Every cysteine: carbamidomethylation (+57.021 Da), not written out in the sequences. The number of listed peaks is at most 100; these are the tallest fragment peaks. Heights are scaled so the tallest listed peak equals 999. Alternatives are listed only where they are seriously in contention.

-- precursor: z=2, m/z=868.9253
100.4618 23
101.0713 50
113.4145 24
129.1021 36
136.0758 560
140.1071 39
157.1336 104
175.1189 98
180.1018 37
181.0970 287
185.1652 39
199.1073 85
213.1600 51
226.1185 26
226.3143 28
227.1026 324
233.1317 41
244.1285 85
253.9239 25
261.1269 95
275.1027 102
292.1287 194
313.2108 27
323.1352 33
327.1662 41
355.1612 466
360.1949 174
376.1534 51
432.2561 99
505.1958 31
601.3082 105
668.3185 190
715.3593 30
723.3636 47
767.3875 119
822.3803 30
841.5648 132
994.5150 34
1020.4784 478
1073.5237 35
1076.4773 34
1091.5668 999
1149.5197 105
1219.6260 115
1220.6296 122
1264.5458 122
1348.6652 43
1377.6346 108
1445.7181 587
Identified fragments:
- y1+ +R, 175.1189
- y5+, 668.3185
- y6+ +V, 767.3875
- y8+ +NL, 994.5150
- y9+ +P, 1091.5668
- y10+ +Q, 1219.6260
- y11+ +E, 1348.6652
- y12+ +P, 1445.7181
- y12++, 723.3636
- b2+ +YQ, 292.1287
- b2-NH3+, 275.1027
- int. LV-CO, 185.1652
- int. PE-CO, 199.1073
- int. LV, 213.1600
- int. QP, 226.1185
- int. PE, 227.1026
- int. QPE, 355.1612
- imm Q, 101.0713
- imm Y, 136.0758
- y10+ isotope, 1220.6296
What it could be: {"YQPEQPNLVYQMAR": "99%"}
Modified residues: none
Chemical formula: C77H117N21O23S
Theoretical neutral mass: 1735.8352 Da
Mass error: +0.5 ppm
Explained intensity: 63%
Bond coverage: 8 of 13
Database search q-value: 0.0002
Neutral mass: 1735.836 Da
Residues the ladder does not order: Y1-Q2, N7-L8, Y10-A13

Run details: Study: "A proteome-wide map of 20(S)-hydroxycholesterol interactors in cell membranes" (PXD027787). Sampled organism(s): Mus musculus. Conditions of this sample: strain: NIH3T3; material: cell lysate; extract: biotinylated 20(S)-hydroxycholesterol probe pulldown. Digest: trypsin. Spectra were acquired by HCD fragmentation.